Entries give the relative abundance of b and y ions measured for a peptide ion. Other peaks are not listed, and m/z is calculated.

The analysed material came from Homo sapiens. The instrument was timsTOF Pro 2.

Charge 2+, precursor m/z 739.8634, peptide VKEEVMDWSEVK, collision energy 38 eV
<peaks>
- 462.26 [20] [y4]
- 585.32 [50] [b5]
- 648.34 [100] [y5]
- 763.36 [31] [y6]
- 831.39 [44] [b7]
- 894.40 [69] [y7]
- 993.47 [45] [y8]
- 1104.50 [12] [b9]
- 1122.51 [5] [y9]
- 1251.56 [49] [y10]
</peaks>

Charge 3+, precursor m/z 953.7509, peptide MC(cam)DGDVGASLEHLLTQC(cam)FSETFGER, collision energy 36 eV
<peaks>
- 361.18 [81] [y3]
- 407.11 [82] [b3]
- 508.25 [54] [y4]
- 579.15 [100] [b5]
- 609.30 [74] [y5]
- 630.77 [73] [y10²⁺]
- 749.84 [75] [b14²⁺]
- 806.28 [30] [b8]
- 825.37 [47] [y7]
- 862.91 [94] [y14²⁺]
- 864.39 [49] [b16²⁺]
- 927.43 [96] [y15²⁺]
- 1091.52 [77] [y19²⁺]
- 1125.98 [83] [b20²⁺]
- 1198.56 [59] [y21²⁺]
- 1227.07 [36] [y22²⁺]
- 1250.03 [61] [b22²⁺]
- 1284.59 [99] [y23²⁺]
</peaks>

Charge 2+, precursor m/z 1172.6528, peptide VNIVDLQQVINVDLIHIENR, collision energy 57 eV
<peaks>
- 289.16 [55] [y2]
- 327.20 [68] [b3]
- 418.20 [67] [y3]
- 426.27 [100] [b4]
- 531.29 [56] [y4]
- 541.30 [52] [b5]
- 654.38 [17] [b6]
- 668.35 [44] [y5]
- 781.43 [77] [y6]
- 782.44 [49] [b7]
- 894.52 [40] [y7]
- 910.50 [43] [b8]
- 1009.54 [53] [y8]
- 1009.57 [41] [b9]
- 1222.65 [28] [y10]
- 1335.74 [58] [y11]
- 1335.76 [31] [b12]
- 1434.81 [27] [y12]
- 1562.86 [52] [y13]
- 1563.87 [16] [b14]
- 1676.96 [42] [b15]
</peaks>

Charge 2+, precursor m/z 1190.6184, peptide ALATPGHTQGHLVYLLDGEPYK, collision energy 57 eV
<peaks>
- 407.23 [76] [y3]
- 536.27 [100] [y4]
- 648.35 [57] [b7]
- 708.32 [28] [y6]
- 749.39 [30] [b8]
- 821.40 [58] [y7]
- 877.45 [67] [b9]
- 1196.62 [44] [y10]
- 1503.78 [36] [y13]
</peaks>

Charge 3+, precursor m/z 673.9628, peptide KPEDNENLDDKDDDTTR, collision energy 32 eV
<peaks>
- 377.21 [83] [y3]
- 492.24 [38] [y4]
- 540.73 [74] [y9²⁺]
- 607.27 [46] [y5]
- 722.30 [64] [y6]
- 764.82 [25] [b13²⁺]
- 775.83 [79] [y13²⁺]
- 827.35 [34] [b7]
- 833.35 [51] [y14²⁺]
- 850.39 [48] [y7]
- 897.87 [100] [y15²⁺]
- 946.39 [72] [y16²⁺]
- 965.42 [57] [y8]
- 1055.46 [51] [b9]
- 1193.53 [34] [y10]
</peaks>

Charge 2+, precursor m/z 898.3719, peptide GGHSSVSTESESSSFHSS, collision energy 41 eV
<peaks>
- 330.14 [97] [y3]
- 339.14 [69] [b4]
- 426.17 [46] [b5]
- 477.21 [61] [y4]
- 525.24 [100] [b6]
- 564.24 [39] [y5]
- 612.27 [64] [b7]
- 738.31 [40] [y7]
- 842.36 [87] [b9]
- 867.35 [29] [y8]
- 954.38 [26] [y9]
- 1083.42 [60] [y10]
- 1145.47 [85] [b12]
- 1184.47 [60] [y11]
- 1232.50 [40] [b13]
- 1271.50 [44] [y12]
- 1544.63 [29] [y15]
</peaks>

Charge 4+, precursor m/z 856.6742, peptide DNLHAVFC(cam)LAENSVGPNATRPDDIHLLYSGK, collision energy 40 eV
<peaks>
- 454.23 [54] [y4]
- 480.22 [35] [b4]
- 523.29 [42] [y9²⁺]
- 535.76 [48] [b9²⁺]
- 551.26 [35] [b5]
- 567.31 [100] [y5]
- 571.28 [38] [b10²⁺]
- 635.80 [37] [b11²⁺]
- 650.33 [23] [b6]
- 680.40 [59] [y6]
- 692.82 [37] [b12²⁺]
- 736.34 [32] [b13²⁺]
- 785.87 [48] [b14²⁺]
- 797.39 [35] [b7]
- 850.44 [45] [y15²⁺]
- 898.97 [46] [y16²⁺]
- 927.48 [49] [y17²⁺]
- 930.54 [31] [y8]
- 955.45 [22] [b18²⁺]
- 957.42 [25] [b8]
- 977.01 [64] [y18²⁺]
- 1020.53 [43] [y19²⁺]
- 1045.57 [38] [y9]
- 1070.51 [36] [b9]
- 1077.55 [68] [y20²⁺]
- 1141.55 [30] [b10]
- 1142.07 [33] [y21²⁺]
- 1177.59 [32] [y22²⁺]
- 1247.57 [20] [b23²⁺]
- 1270.59 [26] [b11]
- 1384.63 [50] [b12]
</peaks>

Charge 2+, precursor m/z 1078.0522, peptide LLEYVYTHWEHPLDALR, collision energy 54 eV
<peaks>
- 356.22 [77] [b3]
- 359.24 [100] [y3]
- 618.35 [88] [b5]
- 684.40 [61] [y6]
- 821.46 [36] [y7]
- 1019.52 [45] [b8]
- 1273.64 [90] [y10]
- 1374.69 [84] [y11]
</peaks>

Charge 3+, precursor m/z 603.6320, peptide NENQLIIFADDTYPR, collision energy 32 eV
<peaks>
- 244.09 [41] [b2]
- 272.17 [44] [y2]
- 358.14 [64] [b3]
- 435.24 [30] [y3]
- 486.19 [50] [b4]
- 536.28 [61] [y4]
- 599.28 [38] [b5]
- 651.31 [29] [y5]
- 712.36 [46] [b6]
- 766.34 [30] [y6]
- 837.37 [64] [y7]
- 984.44 [100] [y8]
- 1043.55 [11] [b9]
- 1097.53 [26] [y9]
</peaks>

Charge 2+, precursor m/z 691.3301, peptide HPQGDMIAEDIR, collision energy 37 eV
<peaks>
- 235.12 [40] [b2]
- 288.20 [100] [y2]
- 403.23 [48] [y3]
- 532.27 [40] [y4]
- 535.23 [60] [b5]
- 603.31 [45] [y5]
- 666.27 [40] [b6]
- 716.39 [32] [y6]
- 779.35 [19] [b7]
- 847.43 [52] [y7]
- 962.46 [26] [y8]
- 979.43 [12] [b9]
- 1019.48 [33] [y9]
- 1094.46 [68] [b10]
- 1147.54 [4] [y10]
- 1244.59 [51] [y11]
</peaks>

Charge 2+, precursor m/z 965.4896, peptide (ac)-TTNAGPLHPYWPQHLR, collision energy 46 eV
<peaks>
- 288.20 [29] [y2]
- 359.16 [35] [b3]
- 425.26 [21] [y3]
- 430.19 [53] [b4]
- 487.21 [27] [b5]
- 584.27 [21] [b6]
- 650.37 [77] [y5]
- 697.35 [39] [b7]
- 834.41 [79] [b8]
- 836.45 [50] [y6]
- 931.46 [5] [b9]
- 999.52 [14] [y7]
- 1094.53 [18] [b10]
- 1096.57 [100] [y8]
- 1233.63 [30] [y9]
- 1280.61 [9] [b11]
- 1346.71 [20] [y10]
- 1443.76 [11] [y11]
- 1500.79 [11] [y12]
- 1505.72 [14] [b13]
- 1571.82 [18] [y13]
</peaks>